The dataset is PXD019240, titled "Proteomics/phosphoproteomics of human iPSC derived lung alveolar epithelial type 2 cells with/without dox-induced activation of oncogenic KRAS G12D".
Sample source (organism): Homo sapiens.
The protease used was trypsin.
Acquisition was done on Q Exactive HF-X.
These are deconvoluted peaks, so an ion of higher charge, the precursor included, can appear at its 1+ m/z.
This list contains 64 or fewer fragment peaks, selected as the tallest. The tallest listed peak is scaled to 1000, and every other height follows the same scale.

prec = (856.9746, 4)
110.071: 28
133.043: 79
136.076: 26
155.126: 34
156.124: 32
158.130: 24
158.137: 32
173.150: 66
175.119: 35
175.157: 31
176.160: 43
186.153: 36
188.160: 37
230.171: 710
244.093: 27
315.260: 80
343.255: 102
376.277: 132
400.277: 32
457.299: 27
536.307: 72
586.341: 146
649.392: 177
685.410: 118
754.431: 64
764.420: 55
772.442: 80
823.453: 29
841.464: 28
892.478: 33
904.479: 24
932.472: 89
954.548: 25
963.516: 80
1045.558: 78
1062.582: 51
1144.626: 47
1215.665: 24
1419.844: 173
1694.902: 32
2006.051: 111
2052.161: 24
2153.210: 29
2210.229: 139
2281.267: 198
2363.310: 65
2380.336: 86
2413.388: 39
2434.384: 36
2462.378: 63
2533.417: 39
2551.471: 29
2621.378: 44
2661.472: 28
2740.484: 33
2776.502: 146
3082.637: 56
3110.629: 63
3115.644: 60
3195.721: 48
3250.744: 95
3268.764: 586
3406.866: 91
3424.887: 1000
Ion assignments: y1 +K[TMT6plex] (376.277) | y2 +C[Carbamidomethyl] (536.307) | y3 +L (649.392) | y4 +D (764.420) | y5 +Q (892.478) | y6 +A (963.516) | y7 +V (1062.582) | y8 +K[TMT6plex] (1419.844) | y10 +C[Carbamidomethyl]D (1694.902) | y11 +K[TMT6plex] (2052.161) | y12 +T (2153.210) | y13 +G (2210.229) | y14 +A (2281.267) | y15 +V (2380.336) | y18 +SC[Carbamidomethyl]L (2740.484) | y22 (3082.637) | b1 +[TMT6plex]-L (343.255) | b2 +G (400.277) | b3 +G (457.299) | b4 +E (586.341) | b5 +V (685.410) | b6 +S (772.442) | b7 +C[Carbamidomethyl] (932.472) | b8 +L (1045.558) | b9 +V (1144.626) | b10 +A (1215.665) | b15 (2006.051) | b16 +K[TMT6plex] (2363.310) | b17 +V (2462.378) | b18 +A (2533.417) | b19 +Q (2661.472) | b20 +D (2776.502) | b6-H2O (754.431) | a1 (315.260) | a7 (904.479) | a17 (2434.384) | prec (3424.887) | internal-QD (244.093) | imm(C(cam)) (133.043) | cleaved tag (230.171)
Leading candidate: [TMT6plex]-LGGEVSC[Carbamidomethyl]LVAGTK[TMT6plex]C[Carbamidomethyl]DK[TMT6plex]VAQDLC[Carbamidomethyl]K[TMT6plex] (99%)
Calculated mass: 3423.8699 Da; Intensity explained: 75%; Cleavages seen: 21 of 22; Measured neutral mass: 3423.869 Da; Order taken from the database: C14-D15